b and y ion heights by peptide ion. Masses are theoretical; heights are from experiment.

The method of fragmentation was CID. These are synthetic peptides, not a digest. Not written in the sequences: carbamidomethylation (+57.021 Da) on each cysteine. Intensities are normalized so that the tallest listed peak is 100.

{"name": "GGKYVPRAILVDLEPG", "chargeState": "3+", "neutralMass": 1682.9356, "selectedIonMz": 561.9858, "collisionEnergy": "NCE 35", "x": [173.092,243.145,253.142,302.135,379.719,415.219,415.238,471.780,528.322,530.246,541.814,577.856,590.340,629.314,635.369,691.911,721.406,742.398,756.433,785.454,804.959,829.468,926.519,942.552,1154.704], "h": [10,1,1,1,1,1,1,1,1,1,1,3,1,1,2,4,1,1,100,1,1,1,1,1,1], "assignment": ["y2","b3","b5^2","y3","b7^2","y4","b8^2","b9^2","b10^2","y5","y10^2","b11^2","y11^2","y6","b12^2","b13^2","y13^2","y7","b14^2","y14^2","b15^2","b8","y9","b9","b11"]}

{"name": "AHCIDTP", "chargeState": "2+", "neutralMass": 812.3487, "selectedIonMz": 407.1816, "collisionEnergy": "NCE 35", "x": [116.071,209.103,217.118,332.145,349.650,369.134,445.229,482.218,597.245,605.260,698.293,742.319], "h": [6,1,9,3,15,74,48,3,12,1,100,1], "assignment": ["y1","b2","y2","y3","b6^2","b3","y4","b4","b5","y5","b6","y6"]}

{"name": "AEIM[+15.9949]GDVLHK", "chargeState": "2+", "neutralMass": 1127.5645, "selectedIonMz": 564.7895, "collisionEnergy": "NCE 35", "x": [201.087,284.172,306.179,314.171,397.256,408.208,461.206,464.750,491.737,496.324,518.228,529.271,611.351,633.255,668.373,732.323,815.408,845.407,928.492,982.466,1057.535], "h": [9,6,1,7,7,5,8,100,1,13,1,7,4,6,42,5,37,7,15,15,1], "assignment": ["b2","y2","y5^2","b3","y3","y7^2","b4","y8^2","b9^2","y4","b5","y9^2","y5","b6","y6","b7","y7","b8","y8","b9","y9"]}

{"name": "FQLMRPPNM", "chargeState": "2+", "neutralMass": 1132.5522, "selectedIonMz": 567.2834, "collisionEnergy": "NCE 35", "x": [264.101,276.134,361.154,373.178,387.210,389.218,458.207,492.758,493.749,520.259,614.308,676.360,745.348,773.413,858.432,870.465,984.508,986.491], "h": [1,51,1,2,1,27,40,86,35,13,24,34,47,1,100,4,8,2], "assignment": ["y2","b2","y3","y6^2","b6^2","b3","y4","b8^2","y8^2","b4","y5","b5","y6","b6","y7","b7","b8","y8"]}

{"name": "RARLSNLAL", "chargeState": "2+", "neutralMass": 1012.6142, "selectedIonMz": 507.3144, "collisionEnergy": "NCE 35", "x": [203.139,228.146,249.169,292.685,316.223,384.247,406.248,430.266,441.767,497.331,517.298,584.363,630.382,698.406,786.483,811.490,857.520,882.527], "h": [15,7,2,9,2,17,83,2,100,2,1,3,2,4,5,5,16,3], "assignment": ["y2","b2","b4^2","b5^2","y3","b3","b7^2","y4","b8^2","b4","y5","b5","y6","b6","y7","b7","y8","b8"]}

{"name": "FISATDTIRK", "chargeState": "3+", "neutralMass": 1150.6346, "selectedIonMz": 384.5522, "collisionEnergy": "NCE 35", "x": [147.113,208.653,259.176,261.160,303.214,316.690,348.192,367.214,402.732,416.298,419.229,446.248,502.790,503.272,517.346,520.277,632.373,635.304,733.420,736.351,804.457], "h": [1,1,2,9,1,1,1,1,1,1,1,100,7,7,1,1,1,1,1,1,1], "assignment": ["y1","y3^2","y4^2","b2","y2","y5^2","b3","y6^2","y7^2","y3","b4","y8^2","y9^2","b9^2","y4","b5","y5","b6","y6","b7","y7"]}

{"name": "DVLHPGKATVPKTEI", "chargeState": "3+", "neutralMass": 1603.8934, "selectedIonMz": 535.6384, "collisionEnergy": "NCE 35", "x": [215.103,233.126,245.647,261.145,294.174,310.164,328.187,343.708,362.192,374.211,394.232,409.730,429.750,460.253,465.246,490.287,493.798,509.788,522.308,558.314,562.298,570.835,587.340,619.320,622.362,639.364,686.408,695.906,737.407,745.440,747.415,787.456,818.452,858.493,919.500,986.588,1018.568,1043.609,1115.621,1140.662], "h": [14,1,1,1,7,1,6,3,1,1,2,7,1,7,27,2,1,44,1,1,7,40,100,1,7,21,15,30,26,1,11,7,2,3,2,1,4,2,1,4], "assignment": ["b2","b4^2","y4^2","y2","y5^2","b6^2","b3","y6^2","y3","b7^2","y7^2","b8^2","y8^2","b9^2","b4","y4","y9^2","b10^2","y10^2","b11^2","b5","y11^2","y5","b6","b12^2","y12^2","y6","y13^2","b14^2","y14^2","b7","y7","b8","y8","b9","y9","b10","y10","b11","y11"]}

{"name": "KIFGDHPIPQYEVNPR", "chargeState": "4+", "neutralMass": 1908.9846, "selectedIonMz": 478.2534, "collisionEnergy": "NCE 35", "x": [175.119,193.611,195.131,242.186,243.145,265.810,272.172,307.666,335.855,349.685,378.542,386.215,389.198,389.255,398.211,432.896,446.276,453.227,454.753,485.283,503.279,508.933,546.947,556.943,558.296,561.303,567.309,579.298,594.637,606.822,614.326,648.840,698.362,713.362,761.376,762.896,777.389,795.415,819.917,905.448,908.499,1005.552], "h": [1,1,1,1,4,1,9,3,1,1,15,28,8,8,1,15,1,1,10,42,5,18,3,1,1,1,100,1,2,1,14,50,1,43,1,2,5,1,1,1,1,1], "assignment": ["y1","y3^2","b3^2","b2","y4^2","b7^3","y2","y5^2","b9^3","b6^2","b10^3","y3","y6^2","b3","b7^2","b11^3","b4","y7^2","b8^2","y4","b9^2","b13^3","b14^3","y14^3","y9^2","b5","b10^2","b15^3","y15^3","y10^2","y5","b11^2","b6","b12^2","y13^2","b13^2","y6","b7","b14^2","y7","b8","b9"]}

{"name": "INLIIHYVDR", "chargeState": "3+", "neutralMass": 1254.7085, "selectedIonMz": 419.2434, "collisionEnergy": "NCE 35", "x": [145.577,175.119,195.111,228.134,276.642,290.146,341.218,345.172,352.726,389.214,401.714,434.258,454.302,458.256,514.798,541.306,552.278,567.386,571.819,689.337,704.445,802.421,867.509,915.505], "h": [1,3,1,21,1,1,9,8,2,2,42,1,2,42,100,2,7,1,62,3,1,3,1,1], "assignment": ["y2^2","y1","y3^2","b2","y4^2","y2","b3","y5^2","b6^2","y3","y6^2","b7^2","b4","y7^2","y8^2","b9^2","y4","b5","y9^2","y5","b6","y6","b7","y7"]}

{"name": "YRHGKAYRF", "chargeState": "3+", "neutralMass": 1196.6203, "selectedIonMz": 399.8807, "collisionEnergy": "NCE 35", "x": [166.086,229.119,257.630,278.648,320.172,321.677,322.187,357.196,371.206,438.727,439.735,457.231,485.251,514.252,516.778,517.786,556.288,642.347,684.383,741.404], "h": [1,2,1,1,5,100,100,3,7,1,2,4,6,4,1,1,16,1,1,1], "assignment": ["y1","b3^2","b4^2","y4^2","b2","b5^2","y2","b6^2","y6^2","b7^2","y7^2","b3","y3","b4","b8^2","y8^2","y4","b5","y5","y6"]}

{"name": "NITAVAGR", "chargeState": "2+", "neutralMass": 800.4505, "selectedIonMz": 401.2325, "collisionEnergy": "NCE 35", "x": [175.119,228.134,232.140,237.145,303.178,329.182,344.211,473.283,499.287,570.325,574.331,627.346,687.415], "h": [1,36,3,1,5,5,2,11,3,2,100,1,1], "assignment": ["y1","b2","y2","y5^2","y3","b3","y7^2","y5","b5","b6","y6","b7","y7"]}

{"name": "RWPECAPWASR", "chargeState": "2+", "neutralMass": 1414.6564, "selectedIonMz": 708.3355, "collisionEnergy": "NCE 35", "x": [262.151,333.188,343.188,344.182,365.160,400.679,424.198,440.240,449.205,519.267,537.245,542.245,569.283,577.764,616.320,621.280,630.285,687.357,729.314,800.351,847.388,897.404,976.431,1073.483,1083.483,1154.520,1241.552,1259.563], "h": [3,4,14,2,1,2,2,2,7,3,10,7,42,8,23,7,8,22,9,38,58,4,6,100,20,24,25,72], "assignment": ["y2","y3","b2","y6^2","b5^2","b6^2","y7^2","b3","b7^2","y4","y9^2","b8^2","b4","b9^2","y5","b10^2","y10^2","y6","b5","b6","y7","b7","y8","y9","b8","b9","b10","y10"]}